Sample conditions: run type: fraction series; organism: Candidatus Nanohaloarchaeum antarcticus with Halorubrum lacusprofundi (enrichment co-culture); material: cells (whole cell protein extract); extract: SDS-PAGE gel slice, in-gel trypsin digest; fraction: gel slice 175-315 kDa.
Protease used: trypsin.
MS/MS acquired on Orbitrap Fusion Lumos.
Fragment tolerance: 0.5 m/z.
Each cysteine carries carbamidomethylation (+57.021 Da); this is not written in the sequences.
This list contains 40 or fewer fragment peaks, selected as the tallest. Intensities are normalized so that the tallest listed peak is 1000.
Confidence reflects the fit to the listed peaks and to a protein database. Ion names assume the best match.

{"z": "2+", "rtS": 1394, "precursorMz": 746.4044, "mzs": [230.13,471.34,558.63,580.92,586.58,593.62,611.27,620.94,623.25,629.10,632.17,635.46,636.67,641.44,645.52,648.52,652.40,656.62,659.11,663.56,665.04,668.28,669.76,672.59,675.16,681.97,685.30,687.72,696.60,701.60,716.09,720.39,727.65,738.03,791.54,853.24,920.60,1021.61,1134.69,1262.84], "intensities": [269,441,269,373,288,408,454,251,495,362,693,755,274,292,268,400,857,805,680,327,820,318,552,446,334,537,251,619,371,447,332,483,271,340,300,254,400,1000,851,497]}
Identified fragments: 720.39 is y7, 791.54 is y8, 920.60 is y9, 1021.61 is y10, 1134.69 is y11, 1262.84 is y12, 632.17 is y12++, 230.13 is b2, 471.34 is b4, 701.60 is b6
ID: TQKLTEASSSLAQK - 90%
Modifications: none; Elemental formula: C62H110N18O24; Mass error: +0.1 ppm; Share of listed intensity explained: 29%; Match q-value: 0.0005; Measured neutral mass: 1490.794 Da; Order not shown by the fragments: T1-Q2, S8-K14